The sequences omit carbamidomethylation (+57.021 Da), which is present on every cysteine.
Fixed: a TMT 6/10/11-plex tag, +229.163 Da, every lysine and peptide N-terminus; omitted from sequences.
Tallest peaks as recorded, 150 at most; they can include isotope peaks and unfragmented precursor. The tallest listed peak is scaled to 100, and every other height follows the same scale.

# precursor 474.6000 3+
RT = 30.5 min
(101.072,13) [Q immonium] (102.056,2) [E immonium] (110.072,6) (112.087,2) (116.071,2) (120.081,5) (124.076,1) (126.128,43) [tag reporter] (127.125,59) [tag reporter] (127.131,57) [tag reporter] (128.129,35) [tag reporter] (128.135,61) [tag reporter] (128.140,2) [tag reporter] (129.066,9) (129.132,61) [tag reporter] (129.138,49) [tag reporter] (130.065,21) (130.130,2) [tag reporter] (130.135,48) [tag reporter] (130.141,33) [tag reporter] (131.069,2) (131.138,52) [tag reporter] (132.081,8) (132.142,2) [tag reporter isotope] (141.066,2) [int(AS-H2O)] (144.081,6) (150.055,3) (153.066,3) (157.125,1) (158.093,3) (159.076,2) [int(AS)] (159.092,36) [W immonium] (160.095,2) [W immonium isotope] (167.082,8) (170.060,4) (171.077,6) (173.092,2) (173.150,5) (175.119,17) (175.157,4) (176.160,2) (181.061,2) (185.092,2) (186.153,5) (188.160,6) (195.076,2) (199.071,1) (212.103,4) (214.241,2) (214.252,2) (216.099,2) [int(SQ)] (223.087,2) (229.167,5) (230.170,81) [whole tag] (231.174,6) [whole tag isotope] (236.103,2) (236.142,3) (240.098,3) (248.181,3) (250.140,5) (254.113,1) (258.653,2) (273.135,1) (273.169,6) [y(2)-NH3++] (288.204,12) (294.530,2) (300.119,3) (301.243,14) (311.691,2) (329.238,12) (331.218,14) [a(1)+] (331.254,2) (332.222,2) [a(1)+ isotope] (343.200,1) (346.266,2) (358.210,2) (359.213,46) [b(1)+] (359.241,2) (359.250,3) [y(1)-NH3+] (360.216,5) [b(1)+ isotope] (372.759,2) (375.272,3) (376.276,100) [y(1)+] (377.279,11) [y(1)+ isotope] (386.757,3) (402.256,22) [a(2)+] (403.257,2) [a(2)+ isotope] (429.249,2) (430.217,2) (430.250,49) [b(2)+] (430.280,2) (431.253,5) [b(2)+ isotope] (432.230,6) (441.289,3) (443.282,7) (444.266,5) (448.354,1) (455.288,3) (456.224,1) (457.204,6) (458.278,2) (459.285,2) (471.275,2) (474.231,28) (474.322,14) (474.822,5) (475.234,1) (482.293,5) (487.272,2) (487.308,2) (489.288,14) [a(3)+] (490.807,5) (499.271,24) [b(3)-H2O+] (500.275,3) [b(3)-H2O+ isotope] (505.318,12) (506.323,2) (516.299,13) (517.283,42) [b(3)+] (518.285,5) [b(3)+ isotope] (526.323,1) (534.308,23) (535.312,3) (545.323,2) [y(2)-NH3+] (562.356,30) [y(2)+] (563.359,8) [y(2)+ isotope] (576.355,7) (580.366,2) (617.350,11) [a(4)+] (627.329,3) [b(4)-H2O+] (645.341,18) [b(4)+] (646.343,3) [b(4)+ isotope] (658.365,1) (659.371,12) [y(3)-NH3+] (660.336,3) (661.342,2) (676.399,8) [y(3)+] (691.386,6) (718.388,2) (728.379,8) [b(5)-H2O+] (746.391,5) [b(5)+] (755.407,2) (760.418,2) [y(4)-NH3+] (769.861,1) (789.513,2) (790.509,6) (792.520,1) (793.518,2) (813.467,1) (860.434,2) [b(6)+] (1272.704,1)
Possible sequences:
1) EASQTNWK	99%
Mods: only the fixed ones; Chemical formula: C57[13C]8H102N14[15N]2O19; Backbone bonds with an ion: 7 of 7; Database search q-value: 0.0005; Source protein: Titin (Ttn, A2ASS6); Position in protein: 29487-29494; Organism: Mus musculus; Observed mass: 1420.778 Da

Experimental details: Sample organism: Mus musculus. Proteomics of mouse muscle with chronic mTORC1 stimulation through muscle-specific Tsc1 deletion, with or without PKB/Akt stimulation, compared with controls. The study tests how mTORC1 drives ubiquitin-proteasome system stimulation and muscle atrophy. Sample details: material: skeletal muscle. The protease used was trypsin. Instrument: Q Exactive HF.